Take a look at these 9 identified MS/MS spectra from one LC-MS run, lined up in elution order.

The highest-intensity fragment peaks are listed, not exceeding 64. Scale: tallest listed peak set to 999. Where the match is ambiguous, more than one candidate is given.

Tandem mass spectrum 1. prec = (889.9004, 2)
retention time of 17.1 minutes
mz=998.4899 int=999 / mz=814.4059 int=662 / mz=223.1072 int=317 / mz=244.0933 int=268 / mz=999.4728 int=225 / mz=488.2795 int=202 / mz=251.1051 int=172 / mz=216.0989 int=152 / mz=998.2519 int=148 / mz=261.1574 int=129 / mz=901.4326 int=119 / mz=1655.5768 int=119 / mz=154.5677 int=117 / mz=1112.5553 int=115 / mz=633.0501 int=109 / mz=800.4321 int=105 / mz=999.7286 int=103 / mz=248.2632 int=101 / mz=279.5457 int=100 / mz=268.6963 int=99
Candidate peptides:
1. SYSTNNNPSPNDNLNK - strong
Ion assignments: 998.4899 (y9), 814.4059 (y7), 223.1072 (a2), 488.2795 (y4), 251.1051 (b2), 216.0989 (internal TN), 261.1574 (y2), 901.4326 (y8), 1112.5553 (y10)

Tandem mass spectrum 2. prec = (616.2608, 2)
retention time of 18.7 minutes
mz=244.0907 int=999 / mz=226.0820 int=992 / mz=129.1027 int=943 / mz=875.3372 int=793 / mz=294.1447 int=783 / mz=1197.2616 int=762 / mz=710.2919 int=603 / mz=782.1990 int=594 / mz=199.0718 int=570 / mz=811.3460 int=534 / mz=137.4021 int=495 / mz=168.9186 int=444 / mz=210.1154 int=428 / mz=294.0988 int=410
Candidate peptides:
1. ENITDDYSM(+15.99)K - strong
Ion assignments: 244.0907 (b2), 226.0820 (b2-H2O), 129.1027 (y1-H2O), 875.3372 (y7), 294.1447 (y2), 811.3460 (y7-CH4SO)

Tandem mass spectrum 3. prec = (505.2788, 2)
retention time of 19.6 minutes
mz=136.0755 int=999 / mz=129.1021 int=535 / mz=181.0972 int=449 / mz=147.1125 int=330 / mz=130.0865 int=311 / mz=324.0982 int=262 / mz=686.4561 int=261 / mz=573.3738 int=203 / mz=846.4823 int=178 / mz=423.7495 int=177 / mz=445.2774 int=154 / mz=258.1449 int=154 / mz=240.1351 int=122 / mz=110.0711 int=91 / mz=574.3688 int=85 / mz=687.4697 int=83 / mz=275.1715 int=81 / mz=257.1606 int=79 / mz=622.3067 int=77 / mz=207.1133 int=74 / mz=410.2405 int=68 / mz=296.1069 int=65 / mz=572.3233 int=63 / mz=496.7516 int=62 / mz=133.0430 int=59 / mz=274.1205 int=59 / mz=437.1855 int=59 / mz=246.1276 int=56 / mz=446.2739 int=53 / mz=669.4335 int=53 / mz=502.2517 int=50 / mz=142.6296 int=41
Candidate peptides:
1. YC(+57.02)LKGIQK - very strong
Ion assignments: 136.0755 (Imm-Y), 129.1021 (y1-H2O), 147.1125 (y1), 130.0865 (y1-NH3), 324.0982 (b2), 686.4561 (y6), 573.3738 (y5), 846.4823 (y7), 423.7495 (y7(2+)), 445.2774 (y4), 258.1449 (y2-NH3), 275.1715 (y2), 257.1606 (y2-H2O), 622.3067 (b5), 296.1069 (a2), 133.0430 (Imm-C(cam)), 274.1205 (internal C(+57.02)L), 437.1855 (b3), 246.1276 (internal C(+57.02)L-CO), 669.4335 (y6-NH3)

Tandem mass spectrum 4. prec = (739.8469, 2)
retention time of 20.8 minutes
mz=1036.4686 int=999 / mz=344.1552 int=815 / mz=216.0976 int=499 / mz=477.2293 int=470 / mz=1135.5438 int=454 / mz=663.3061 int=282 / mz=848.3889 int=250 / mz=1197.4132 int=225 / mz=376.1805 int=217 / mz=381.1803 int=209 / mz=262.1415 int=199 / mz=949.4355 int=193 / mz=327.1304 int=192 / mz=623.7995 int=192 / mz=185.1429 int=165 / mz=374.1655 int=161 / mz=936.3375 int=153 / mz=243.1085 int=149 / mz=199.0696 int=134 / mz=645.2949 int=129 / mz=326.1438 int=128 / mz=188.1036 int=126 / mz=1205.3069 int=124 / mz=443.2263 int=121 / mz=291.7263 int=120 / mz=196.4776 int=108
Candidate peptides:
1. TNQVSTNAWTNDK - very strong
Ion assignments: 1036.4686 (y9), 344.1552 (b3), 216.0976 (b2), 477.2293 (y4), 1135.5438 (y10), 663.3061 (y5), 848.3889 (y7), 376.1805 (y3), 262.1415 (y2), 949.4355 (y8), 327.1304 (b3-NH3), 374.1655 (internal STNA), 243.1085 (internal NQ), 199.0696 (b2-NH3), 645.2949 (y5-H2O), 326.1438 (b3-H2O), 188.1036 (a2), 443.2263 (b4)

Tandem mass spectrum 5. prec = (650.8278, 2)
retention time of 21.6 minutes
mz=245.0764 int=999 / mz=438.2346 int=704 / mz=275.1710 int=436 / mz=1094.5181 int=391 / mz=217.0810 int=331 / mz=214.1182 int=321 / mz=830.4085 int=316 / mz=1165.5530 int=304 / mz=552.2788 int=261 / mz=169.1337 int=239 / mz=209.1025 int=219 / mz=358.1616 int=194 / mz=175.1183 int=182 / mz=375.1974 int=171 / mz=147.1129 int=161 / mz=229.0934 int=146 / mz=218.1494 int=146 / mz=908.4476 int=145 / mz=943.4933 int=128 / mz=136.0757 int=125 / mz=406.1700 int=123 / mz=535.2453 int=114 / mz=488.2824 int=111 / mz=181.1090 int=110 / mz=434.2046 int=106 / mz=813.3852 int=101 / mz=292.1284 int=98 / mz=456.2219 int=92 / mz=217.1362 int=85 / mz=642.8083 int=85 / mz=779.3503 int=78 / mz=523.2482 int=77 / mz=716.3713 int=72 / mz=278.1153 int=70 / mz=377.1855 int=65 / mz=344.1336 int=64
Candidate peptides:
1. DEIINNNLNNK - very strong
Ion assignments: 245.0764 (b2), 217.0810 (a2), 830.4085 (y7), 358.1616 (b3), 375.1974 (y3), 147.1129 (y1), 908.4476 (b8-H2O), 943.4933 (y8), 488.2824 (y4), 813.3852 (b7), 456.2219 (internal INNN), 716.3713 (y6)

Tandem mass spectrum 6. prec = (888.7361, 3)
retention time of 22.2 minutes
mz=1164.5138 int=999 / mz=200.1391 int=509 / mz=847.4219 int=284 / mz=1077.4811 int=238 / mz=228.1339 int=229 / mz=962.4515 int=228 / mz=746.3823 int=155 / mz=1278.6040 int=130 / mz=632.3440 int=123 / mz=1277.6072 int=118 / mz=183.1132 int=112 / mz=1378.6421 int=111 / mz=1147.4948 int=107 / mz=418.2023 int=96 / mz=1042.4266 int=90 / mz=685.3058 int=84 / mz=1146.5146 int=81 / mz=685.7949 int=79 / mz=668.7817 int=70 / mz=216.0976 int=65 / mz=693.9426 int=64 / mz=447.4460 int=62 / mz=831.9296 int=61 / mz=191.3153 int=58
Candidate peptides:
1. NLNNNDNKNMNTISDDTNTINER - strong
Ion assignments: 1164.5138 (y10), 200.1391 (a2), 847.4219 (y7), 1077.4811 (y9), 228.1339 (b2), 962.4515 (y8), 746.3823 (y6), 1278.6040 (y11+i), 632.3440 (y5), 1277.6072 (y11), 1378.6421 (y12), 1147.4948 (y10-NH3), 418.2023 (y3), 685.3058 (b12-H2O(2+)), 1146.5146 (y10-H2O), 685.7949 (b12-NH3(2+)), 216.0976 (internal NT)

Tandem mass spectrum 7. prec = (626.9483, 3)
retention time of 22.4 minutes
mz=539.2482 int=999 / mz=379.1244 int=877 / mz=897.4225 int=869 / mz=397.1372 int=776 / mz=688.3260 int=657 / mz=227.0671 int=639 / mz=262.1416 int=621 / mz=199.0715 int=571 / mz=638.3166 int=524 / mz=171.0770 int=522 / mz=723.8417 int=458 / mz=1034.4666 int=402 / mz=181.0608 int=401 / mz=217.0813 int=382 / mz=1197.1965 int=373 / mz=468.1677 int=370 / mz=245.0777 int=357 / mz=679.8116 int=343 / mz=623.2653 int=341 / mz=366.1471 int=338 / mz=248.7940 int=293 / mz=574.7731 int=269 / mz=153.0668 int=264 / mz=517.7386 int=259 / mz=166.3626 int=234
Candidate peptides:
1. EDSTALNNHMQVGGYDK - very strong
Ion assignments: 539.2482 (y5), 897.4225 (y8), 688.3260 (y12(2+)), 227.0671 (b2-H2O), 262.1416 (y2), 638.3166 (y6), 723.8417 (y13(2+)), 1034.4666 (y9), 217.0813 (a2), 245.0777 (b2), 679.8116 (y12-NH3(2+)), 623.2653 (y11-NH3(2+)), 517.7386 (y9(2+))

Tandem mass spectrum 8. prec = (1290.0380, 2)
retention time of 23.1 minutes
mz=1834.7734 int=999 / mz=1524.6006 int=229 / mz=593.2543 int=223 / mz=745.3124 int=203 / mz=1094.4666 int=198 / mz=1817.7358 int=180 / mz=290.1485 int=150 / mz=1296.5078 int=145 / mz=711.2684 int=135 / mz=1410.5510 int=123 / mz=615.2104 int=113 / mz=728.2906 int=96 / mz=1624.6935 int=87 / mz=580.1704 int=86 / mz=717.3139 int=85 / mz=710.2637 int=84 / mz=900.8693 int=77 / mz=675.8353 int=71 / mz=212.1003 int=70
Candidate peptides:
1. NSSNDNIPNVNNSDNC(+57.02)NLTSDDR - strong
Ion assignments: 1834.7734 (y16), 1524.6006 (y13), 593.2543 (y5), 745.3124 (b7), 1094.4666 (y9), 1817.7358 (y16-NH3), 290.1485 (y2), 1296.5078 (y11), 1410.5510 (y12), 615.2104 (b6-NH3), 728.2906 (b7-NH3), 717.3139 (a7)

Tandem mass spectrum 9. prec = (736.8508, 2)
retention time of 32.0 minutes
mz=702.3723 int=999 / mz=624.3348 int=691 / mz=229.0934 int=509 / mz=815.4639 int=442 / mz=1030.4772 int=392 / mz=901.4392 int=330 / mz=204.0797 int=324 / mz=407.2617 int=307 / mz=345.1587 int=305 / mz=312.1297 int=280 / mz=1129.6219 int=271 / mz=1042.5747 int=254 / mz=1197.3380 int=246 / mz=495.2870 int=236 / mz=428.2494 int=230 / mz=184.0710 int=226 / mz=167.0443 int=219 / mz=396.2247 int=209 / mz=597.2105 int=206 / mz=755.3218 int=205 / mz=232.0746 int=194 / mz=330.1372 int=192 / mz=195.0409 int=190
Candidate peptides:
1. NNTLESDEYFLK - strong
Ion assignments: 229.0934 (b2), 1030.4772 (y8), 901.4392 (y7), 407.2617 (y3), 312.1297 (b3-H2O), 330.1372 (b3)

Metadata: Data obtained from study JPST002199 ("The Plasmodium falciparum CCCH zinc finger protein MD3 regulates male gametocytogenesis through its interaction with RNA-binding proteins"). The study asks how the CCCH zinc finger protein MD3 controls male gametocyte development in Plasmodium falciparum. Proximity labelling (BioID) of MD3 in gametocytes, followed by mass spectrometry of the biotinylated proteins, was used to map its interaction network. Conditions of this sample: organism: Plasmodium falciparum. The sample was digested using trypsin. Fragmented by HCD.